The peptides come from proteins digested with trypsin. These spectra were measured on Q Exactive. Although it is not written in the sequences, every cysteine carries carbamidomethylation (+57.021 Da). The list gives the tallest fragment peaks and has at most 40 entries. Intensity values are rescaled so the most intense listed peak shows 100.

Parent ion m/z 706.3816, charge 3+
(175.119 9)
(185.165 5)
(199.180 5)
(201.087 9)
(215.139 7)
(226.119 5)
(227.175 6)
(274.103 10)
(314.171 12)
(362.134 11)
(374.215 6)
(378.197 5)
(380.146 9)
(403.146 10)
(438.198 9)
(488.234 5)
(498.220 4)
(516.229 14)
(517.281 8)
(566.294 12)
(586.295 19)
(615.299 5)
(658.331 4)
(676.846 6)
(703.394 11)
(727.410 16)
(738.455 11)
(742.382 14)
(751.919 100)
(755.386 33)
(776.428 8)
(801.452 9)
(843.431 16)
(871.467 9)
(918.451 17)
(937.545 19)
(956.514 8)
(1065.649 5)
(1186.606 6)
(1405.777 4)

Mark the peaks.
[(175.119, "y1 +R"), (727.410, "y7"), (937.545, "y9 +PI"), (1065.649, "y10 +K"), (1405.777, "y13 +PQD"), (703.394, "y13++"), (751.919, "y14++ +P"), (801.452, "y15++ +V"), (274.103, "b3 +SGE"), (403.146, "b4 +E"), (516.229, "b5 +L"), (615.299, "b6 +V"), (498.220, "b5-H2O"), (488.234, "a5"), (226.119, "internal PQ"), (438.198, "internal PPQD"), (566.294, "internal PPQDK")]

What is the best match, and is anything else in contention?
SGEELVPPQDKPIPLPSTGR
Conf.: high

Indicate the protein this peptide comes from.
Radical SAM domain protein (MXAN_4145, Q1D4V3), residues 44 to 63.

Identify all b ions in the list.
b3, b4, b5 and b6.